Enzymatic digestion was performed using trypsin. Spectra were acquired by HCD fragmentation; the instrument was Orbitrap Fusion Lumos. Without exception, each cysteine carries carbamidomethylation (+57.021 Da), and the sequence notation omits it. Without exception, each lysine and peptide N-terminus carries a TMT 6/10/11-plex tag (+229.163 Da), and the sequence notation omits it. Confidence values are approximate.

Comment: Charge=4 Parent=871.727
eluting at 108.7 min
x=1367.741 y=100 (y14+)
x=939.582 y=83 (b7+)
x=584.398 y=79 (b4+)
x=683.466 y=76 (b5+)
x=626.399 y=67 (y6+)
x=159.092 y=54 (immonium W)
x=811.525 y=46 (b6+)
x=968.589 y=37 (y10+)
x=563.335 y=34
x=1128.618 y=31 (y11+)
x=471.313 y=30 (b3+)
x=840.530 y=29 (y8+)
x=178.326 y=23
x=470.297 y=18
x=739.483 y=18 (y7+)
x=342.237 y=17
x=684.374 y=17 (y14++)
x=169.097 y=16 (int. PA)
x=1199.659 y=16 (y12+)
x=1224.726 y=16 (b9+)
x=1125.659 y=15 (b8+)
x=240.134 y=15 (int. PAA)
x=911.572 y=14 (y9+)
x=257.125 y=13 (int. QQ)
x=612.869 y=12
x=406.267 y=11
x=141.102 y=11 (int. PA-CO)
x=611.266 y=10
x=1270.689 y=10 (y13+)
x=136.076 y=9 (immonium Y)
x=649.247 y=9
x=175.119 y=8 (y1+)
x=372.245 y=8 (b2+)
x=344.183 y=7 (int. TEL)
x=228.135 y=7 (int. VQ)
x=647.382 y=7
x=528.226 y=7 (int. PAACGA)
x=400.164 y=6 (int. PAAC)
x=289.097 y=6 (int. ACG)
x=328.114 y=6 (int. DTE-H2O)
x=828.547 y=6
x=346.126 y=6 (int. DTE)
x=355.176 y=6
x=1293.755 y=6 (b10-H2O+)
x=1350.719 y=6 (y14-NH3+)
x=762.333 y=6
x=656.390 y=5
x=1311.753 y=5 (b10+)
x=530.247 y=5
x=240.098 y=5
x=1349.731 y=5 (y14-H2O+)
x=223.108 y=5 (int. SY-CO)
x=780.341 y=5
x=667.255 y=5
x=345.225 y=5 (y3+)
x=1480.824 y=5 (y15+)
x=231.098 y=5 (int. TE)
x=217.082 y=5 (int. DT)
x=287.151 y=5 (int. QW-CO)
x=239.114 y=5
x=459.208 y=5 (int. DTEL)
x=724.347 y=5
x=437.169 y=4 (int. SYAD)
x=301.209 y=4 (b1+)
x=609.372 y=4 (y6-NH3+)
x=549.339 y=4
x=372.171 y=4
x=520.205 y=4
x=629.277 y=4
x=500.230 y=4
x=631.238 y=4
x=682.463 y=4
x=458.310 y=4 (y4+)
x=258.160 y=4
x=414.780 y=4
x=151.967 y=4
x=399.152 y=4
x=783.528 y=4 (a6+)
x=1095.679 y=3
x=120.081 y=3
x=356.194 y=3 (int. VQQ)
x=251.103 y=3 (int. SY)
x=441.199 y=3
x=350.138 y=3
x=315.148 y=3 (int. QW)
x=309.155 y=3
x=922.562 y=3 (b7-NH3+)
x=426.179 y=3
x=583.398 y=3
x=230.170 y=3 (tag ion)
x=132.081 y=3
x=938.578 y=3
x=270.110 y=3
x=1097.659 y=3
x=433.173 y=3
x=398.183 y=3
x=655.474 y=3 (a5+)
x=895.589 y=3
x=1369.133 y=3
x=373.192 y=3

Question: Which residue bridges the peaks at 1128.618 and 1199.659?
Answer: Gap of 71.041 observed, consistent with residue mass 71.037 for alanine (A).

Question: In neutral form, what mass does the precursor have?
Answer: The calculation (m/z − 1.00728) × 4 returns 3482.879 Da.

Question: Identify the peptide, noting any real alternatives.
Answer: AAVLVQQWVSYADTELIPAACGATLPALGLR (firm, 99%)

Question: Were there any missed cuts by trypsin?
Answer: None.

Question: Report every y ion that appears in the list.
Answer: y1, y3, y4, y6, y7, y8, y9, y10, y11, y12, y13, y14 and y15.

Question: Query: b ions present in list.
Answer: b1, b2, b3, b4, b5, b6, b7, b8, b9 and b10.

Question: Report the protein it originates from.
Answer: Valine--tRNA ligase (VARS1, P26640), residues 92 to 122.